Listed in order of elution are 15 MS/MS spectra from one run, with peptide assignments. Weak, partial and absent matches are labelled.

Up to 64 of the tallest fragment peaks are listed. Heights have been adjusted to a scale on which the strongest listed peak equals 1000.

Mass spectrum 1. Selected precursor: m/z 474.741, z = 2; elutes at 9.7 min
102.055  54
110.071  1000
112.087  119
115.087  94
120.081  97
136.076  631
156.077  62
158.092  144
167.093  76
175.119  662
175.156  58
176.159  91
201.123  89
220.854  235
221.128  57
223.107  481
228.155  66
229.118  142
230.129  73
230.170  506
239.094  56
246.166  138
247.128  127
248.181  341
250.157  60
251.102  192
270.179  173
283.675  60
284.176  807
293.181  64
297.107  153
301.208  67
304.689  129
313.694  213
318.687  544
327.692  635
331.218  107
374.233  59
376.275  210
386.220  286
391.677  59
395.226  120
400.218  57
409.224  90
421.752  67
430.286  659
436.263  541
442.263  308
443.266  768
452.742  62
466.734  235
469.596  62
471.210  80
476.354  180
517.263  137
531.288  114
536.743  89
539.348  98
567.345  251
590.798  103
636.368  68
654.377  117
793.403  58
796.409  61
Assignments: none made
Sequences that fit: unidentified

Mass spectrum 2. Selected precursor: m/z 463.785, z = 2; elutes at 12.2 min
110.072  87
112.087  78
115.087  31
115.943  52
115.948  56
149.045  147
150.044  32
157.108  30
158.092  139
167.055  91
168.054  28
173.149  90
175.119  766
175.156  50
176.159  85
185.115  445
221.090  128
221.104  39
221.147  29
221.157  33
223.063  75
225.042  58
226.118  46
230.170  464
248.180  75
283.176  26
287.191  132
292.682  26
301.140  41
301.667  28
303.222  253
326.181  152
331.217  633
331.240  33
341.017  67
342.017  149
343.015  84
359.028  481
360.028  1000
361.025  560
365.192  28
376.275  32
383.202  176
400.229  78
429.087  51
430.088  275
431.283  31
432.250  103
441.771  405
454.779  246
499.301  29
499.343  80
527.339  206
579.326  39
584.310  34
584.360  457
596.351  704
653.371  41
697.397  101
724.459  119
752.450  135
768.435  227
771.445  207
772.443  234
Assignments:
y1: 175.12
y4: 400.23
y5: 499.30
y6: 596.35
b1: 331.22
b3: 527.34
b4: 584.36
b6: 752.45
y1-H2O: 157.11
y1-NH3: 158.09
y3-NH3: 326.18
y4-NH3: 383.20
y6-NH3: 579.33
a1: 303.22
a3: 499.34
a6: 724.46
precursor-H2O^2+: 454.78
internal-GPA: 226.12
R-NH3 immonium: 112.09
intact tag: 230.17
Sequences that fit:
* (+229.16)-TPVGPAR - leaning, 80%
* none of these - doubtful, 20%

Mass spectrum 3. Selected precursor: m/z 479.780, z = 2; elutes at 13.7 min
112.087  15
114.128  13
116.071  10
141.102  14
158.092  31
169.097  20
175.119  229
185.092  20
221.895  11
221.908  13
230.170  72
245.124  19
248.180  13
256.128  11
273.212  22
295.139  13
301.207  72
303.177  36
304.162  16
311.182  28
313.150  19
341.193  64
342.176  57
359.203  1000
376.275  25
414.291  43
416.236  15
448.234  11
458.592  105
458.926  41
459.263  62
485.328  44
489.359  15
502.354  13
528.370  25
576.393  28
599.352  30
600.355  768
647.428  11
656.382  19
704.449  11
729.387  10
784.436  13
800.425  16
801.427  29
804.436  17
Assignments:
y1: 175.12
y3: 359.20
b1: 301.21
b2: 414.29
b3: 485.33
b4: 600.36
b6: 784.44
y1-NH3: 158.09
y2-NH3: 245.12
y3-H2O: 341.19
y3-NH3: 342.18
a1: 273.21
internal-PS: 185.09
R-NH3 immonium: 112.09
intact tag: 230.17
Sequences that fit:
* (+229.16)-ALADPSR - tentative, 60%
* none of these - tentative, 40%

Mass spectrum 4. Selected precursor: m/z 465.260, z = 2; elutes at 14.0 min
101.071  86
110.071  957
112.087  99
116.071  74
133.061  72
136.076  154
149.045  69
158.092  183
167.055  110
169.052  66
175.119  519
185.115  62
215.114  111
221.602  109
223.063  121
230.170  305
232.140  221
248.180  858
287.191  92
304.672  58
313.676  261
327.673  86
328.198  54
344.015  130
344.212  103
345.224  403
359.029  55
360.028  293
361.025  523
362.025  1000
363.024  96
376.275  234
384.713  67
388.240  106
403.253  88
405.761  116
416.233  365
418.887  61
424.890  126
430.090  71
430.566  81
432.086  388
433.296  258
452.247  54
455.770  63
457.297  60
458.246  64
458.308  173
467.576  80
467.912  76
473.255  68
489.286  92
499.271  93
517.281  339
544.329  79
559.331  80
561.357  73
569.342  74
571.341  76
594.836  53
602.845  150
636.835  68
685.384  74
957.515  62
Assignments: none made
Sequences that fit: no reliable match

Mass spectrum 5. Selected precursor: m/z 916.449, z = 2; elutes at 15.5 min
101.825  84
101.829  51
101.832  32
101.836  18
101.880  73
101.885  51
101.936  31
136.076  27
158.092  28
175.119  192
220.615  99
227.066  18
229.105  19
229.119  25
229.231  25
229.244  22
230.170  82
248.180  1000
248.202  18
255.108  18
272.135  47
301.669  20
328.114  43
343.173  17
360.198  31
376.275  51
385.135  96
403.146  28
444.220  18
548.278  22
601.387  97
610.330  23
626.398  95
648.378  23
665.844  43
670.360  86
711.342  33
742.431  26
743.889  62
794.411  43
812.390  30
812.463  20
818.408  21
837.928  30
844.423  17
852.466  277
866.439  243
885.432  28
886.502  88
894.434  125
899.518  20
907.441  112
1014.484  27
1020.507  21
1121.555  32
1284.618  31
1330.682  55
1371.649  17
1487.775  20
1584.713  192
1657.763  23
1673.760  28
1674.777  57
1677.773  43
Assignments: none made
Sequences that fit: not identified

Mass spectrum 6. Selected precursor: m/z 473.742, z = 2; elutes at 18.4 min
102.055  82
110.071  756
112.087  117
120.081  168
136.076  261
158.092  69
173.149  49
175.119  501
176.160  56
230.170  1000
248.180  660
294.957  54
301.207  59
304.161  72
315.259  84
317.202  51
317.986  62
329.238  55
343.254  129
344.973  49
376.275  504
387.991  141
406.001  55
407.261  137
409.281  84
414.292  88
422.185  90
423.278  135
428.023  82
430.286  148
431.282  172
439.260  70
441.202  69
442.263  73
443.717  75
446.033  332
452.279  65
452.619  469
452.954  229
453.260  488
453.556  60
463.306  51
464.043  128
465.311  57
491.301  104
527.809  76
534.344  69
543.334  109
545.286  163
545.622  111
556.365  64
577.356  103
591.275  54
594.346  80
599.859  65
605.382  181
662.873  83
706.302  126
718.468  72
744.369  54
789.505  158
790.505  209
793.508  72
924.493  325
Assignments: none made
Sequences that fit: unknown

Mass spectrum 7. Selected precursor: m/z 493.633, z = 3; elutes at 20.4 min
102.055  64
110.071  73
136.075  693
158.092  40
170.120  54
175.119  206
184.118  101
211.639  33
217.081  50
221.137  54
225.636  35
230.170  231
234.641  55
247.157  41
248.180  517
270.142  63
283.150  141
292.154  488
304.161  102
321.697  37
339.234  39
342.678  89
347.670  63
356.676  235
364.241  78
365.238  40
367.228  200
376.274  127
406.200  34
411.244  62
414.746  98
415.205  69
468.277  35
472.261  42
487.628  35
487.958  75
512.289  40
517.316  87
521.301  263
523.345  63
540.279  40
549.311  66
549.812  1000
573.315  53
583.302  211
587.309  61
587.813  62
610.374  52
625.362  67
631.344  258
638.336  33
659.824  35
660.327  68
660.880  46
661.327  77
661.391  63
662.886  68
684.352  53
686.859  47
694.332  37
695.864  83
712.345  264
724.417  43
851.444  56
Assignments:
y1: 376.27
y2: 523.35
y3: 610.37
y4: 724.42
b4^2+: 321.70
b4-NH3: 625.36
precursor-H2O^3+: 487.63
precursor-NH3^3+: 487.96
intact tag: 230.17
Sequences that fit:
* (+229.16)-RAQGINSFK(+229.16) - fairly confident, 85%
* none of these - doubtful, 15%

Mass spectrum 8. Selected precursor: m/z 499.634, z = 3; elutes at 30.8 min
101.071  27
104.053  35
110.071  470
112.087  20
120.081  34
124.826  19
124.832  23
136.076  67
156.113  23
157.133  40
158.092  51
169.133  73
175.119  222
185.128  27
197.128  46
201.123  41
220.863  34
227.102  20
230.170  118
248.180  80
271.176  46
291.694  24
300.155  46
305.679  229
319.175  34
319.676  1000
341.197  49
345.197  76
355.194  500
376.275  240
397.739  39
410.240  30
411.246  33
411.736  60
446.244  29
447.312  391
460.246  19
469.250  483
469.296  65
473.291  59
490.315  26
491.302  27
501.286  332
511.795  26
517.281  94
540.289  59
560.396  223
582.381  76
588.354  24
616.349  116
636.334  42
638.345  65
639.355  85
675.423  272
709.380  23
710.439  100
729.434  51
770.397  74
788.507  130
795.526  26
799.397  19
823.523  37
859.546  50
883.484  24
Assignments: none made
Sequences that fit: no reliable match
Part of the spectrum fits: (+229.16)-TDAVIMVEHVR, charge 3, m/z 500.28; its peaks: y1 175.12, y3 411.25, b2 446.24, b3 517.28, y4 540.29, b4 616.35, y5 639.36, b5 729.43, y6 770.40, y7 883.48

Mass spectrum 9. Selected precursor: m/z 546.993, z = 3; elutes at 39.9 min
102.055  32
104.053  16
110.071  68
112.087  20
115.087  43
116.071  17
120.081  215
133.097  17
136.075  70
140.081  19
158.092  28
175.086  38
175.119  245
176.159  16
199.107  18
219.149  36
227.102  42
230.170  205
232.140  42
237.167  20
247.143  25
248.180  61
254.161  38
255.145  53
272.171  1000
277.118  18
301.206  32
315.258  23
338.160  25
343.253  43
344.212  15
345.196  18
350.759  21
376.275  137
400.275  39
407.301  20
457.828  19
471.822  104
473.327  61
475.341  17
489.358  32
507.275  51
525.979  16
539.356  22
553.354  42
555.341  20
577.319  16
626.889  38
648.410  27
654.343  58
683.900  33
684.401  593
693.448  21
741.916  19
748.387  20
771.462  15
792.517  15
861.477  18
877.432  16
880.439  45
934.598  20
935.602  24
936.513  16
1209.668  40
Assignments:
y1: 175.12
y2: 272.17
b1: 343.25
b2^2+: 350.76
b3^2+: 407.30
b4^2+: 471.82
b5^2+: 553.35
b6^2+: 626.89
b7^2+: 684.40
y1-NH3: 158.09
y2-H2O: 254.16
y2-NH3: 255.15
a1: 315.26
E immonium: 102.06
R-NH3 immonium: 112.09
F immonium: 120.08
Y immonium: 136.08
intact tag: 230.17
Sequences that fit:
* (+229.16)-IK(+229.16)LEYFDPR - fairly confident, 95%

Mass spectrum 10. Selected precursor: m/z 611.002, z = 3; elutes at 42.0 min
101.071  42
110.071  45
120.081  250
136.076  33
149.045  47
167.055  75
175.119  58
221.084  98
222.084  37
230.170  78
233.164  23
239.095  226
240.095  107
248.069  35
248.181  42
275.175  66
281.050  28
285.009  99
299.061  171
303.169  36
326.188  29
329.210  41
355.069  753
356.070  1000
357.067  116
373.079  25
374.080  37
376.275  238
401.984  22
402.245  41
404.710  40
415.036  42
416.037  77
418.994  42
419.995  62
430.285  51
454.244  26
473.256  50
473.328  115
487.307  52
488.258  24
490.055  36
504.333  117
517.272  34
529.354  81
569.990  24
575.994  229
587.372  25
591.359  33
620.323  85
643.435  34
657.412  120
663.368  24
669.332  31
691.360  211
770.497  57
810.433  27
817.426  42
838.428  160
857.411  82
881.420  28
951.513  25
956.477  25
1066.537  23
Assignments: none made
Sequences that fit: unassigned
Part of the spectrum fits: (+229.16)-DQFAFLDDM(+15.99)QK(+229.16), charge 3, m/z 611.32; its peaks: y1 376.28, b2 473.26, y2 504.33, b3 620.32, b4 691.36, b5 838.43, y5 881.42, b6 951.51, b7 1066.54

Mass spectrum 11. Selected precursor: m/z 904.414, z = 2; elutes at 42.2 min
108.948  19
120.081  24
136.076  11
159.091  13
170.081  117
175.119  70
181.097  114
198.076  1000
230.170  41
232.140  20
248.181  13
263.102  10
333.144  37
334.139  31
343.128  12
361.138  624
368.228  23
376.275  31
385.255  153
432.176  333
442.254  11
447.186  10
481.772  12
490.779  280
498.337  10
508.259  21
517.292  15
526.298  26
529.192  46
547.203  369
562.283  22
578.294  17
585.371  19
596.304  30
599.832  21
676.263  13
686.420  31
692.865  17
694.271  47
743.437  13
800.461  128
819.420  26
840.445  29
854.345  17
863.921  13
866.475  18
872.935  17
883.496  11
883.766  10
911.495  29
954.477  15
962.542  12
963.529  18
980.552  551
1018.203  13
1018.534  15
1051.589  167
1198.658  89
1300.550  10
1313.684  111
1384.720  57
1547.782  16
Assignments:
y1: 175.12
y2: 232.14
y7: 854.35
y11: 1300.55
b2: 508.26
b6: 954.48
F immonium: 120.08
Y immonium: 136.08
intact tag: 230.17
Sequences that fit:
* (+229.16)-YDAFIDEC(+57.02)FGEGR - tentative, 45%
* none of these - tentative, 55%

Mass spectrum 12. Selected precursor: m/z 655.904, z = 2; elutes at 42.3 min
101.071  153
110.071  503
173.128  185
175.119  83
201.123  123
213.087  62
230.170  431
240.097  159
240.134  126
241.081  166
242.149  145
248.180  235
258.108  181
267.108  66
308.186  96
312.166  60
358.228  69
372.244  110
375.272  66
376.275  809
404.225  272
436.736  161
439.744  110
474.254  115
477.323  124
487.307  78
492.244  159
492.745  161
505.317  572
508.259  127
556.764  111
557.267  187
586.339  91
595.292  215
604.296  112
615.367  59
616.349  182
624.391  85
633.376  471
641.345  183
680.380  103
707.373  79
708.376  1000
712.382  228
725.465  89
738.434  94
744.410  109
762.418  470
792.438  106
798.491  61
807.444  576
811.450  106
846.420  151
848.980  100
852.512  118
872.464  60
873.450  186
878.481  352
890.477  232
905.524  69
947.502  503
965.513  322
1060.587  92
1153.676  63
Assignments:
y1: 175.12
y7: 725.47
b1: 358.23
b3: 586.34
b5: 798.49
y3-NH3: 312.17
Q immonium: 101.07
intact tag: 230.17
Sequences that fit:
* (+229.16)-QLDLVLAGPR - tentative, 45%
* none of these - tentative, 55%
Likely interfering peptide: (+229.16)-YDSLVASLQEQEK(+229.16), charge 3, m/z 656.70; its peaks: y1 376.28, y2 505.32, b2 508.26, b3 595.29, y3 633.38, b4 708.38, y4 762.42, b5 807.44, b6 878.48, y5 890.48, b7 965.51

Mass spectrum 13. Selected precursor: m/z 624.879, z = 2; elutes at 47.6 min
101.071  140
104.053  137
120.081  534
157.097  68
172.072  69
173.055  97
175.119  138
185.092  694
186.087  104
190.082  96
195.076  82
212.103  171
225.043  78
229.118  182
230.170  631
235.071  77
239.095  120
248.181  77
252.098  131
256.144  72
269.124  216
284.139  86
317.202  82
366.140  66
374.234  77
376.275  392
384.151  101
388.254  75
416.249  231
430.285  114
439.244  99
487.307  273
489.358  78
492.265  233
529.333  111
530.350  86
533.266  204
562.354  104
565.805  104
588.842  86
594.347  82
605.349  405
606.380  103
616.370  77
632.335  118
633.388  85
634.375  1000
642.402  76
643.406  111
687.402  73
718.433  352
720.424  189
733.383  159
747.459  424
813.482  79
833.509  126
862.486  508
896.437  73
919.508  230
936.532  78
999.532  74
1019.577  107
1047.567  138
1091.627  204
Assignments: none made
Sequences that fit: unidentified
Part of the spectrum fits: (+229.16)-FDIIMSGM(+15.99)TVTQER, charge 3, m/z 624.98; its peaks: y1 175.12, b2 492.27, y4 533.27, b3 605.35, y5 632.34, b4 718.43, y6 733.38

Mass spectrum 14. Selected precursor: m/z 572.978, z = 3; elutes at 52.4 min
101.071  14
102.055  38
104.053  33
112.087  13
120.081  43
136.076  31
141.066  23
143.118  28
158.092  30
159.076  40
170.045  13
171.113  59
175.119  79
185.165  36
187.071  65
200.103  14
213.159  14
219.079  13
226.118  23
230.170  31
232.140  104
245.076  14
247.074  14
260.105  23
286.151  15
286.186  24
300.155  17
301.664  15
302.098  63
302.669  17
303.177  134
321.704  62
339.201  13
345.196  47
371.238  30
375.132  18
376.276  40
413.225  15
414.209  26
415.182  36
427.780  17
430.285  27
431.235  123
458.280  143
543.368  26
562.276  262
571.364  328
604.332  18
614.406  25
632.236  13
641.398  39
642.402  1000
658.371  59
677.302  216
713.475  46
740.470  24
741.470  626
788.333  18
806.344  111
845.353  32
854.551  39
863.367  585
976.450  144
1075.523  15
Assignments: none made
Sequences that fit: unidentified

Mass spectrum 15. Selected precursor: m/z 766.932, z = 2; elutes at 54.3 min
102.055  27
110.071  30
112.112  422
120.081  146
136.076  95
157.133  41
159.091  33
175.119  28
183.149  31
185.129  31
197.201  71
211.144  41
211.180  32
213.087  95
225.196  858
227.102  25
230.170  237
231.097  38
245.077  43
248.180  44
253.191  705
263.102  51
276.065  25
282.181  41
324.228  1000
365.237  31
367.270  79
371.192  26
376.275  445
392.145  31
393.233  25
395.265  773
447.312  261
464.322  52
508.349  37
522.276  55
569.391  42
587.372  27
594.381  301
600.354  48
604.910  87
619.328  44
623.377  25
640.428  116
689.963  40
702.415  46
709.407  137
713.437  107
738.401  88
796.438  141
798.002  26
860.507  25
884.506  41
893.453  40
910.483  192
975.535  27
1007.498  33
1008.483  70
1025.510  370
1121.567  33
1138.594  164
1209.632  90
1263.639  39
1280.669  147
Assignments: none made
Sequences that fit: no reliable match

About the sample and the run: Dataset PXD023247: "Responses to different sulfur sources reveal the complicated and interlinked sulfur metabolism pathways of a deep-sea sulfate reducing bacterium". The sample was taken from Oceanidesulfovibrio marinus. A sulfate-reducing bacterium isolated from deep-sea cold seep sediment was grown in sulfate-reducing medium with different added sulfur sources (sulfate, thiosulfate, sulfite, sulfide) or incubated in situ at a cold seep versus the laboratory, and its proteome was compared by TMT-labelled quantitative proteomics. The runs are high-pH reverse-phase fractions of a pooled TMT-labelled peptide mixture. Conditions of this sample: run type: fraction series; strain: CS1; material: cells. Proteolysis was carried out with trypsin. Tandem mass spectra were obtained on Q Exactive Plus by means of HCD fragmentation.